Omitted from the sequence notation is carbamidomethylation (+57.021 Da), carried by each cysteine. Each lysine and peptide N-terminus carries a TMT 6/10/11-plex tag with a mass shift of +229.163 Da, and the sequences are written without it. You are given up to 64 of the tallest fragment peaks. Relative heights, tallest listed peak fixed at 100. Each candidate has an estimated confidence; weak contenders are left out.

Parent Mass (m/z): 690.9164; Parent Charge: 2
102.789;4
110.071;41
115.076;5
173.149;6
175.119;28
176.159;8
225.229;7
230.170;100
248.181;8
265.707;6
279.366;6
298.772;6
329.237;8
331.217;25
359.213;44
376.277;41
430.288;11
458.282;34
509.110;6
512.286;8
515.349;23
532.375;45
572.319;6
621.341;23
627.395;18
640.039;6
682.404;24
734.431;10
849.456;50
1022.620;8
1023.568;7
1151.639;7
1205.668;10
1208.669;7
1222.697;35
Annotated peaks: 230.170 cleaved tag, 849.456 b5, 532.375 y2, 359.213 b1, 376.277 y1, 458.282 b2, 331.217 a1, 682.404 p-NH3^2, 621.341 b3, 515.349 y2-NH3, 430.288 a2, 734.431 b4, 1022.620 y6
Assignment: EVYLDRK (prob. 98%)
Mods: only the fixed ones
Molecular formula: C57[13C]8H107N13[15N]2O17
Calculated mass: 1379.8178 Da
Error: +0.3 ppm
Bond coverage: 6 of 6
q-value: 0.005
Protein match: Tyrosine-protein kinase SYK (SYK, P43405)
Location: 362-368
Residues whose order the peaks leave open: none

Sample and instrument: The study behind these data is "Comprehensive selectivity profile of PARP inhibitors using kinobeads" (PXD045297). The sample was sourced from Homo sapiens. Experimental condition: material: lysate mix of HEK293, K-562, HepG2 cells and placenta; method: kinobeads pull-down, TMT labelled. Proteins were cut into peptides with trypsin.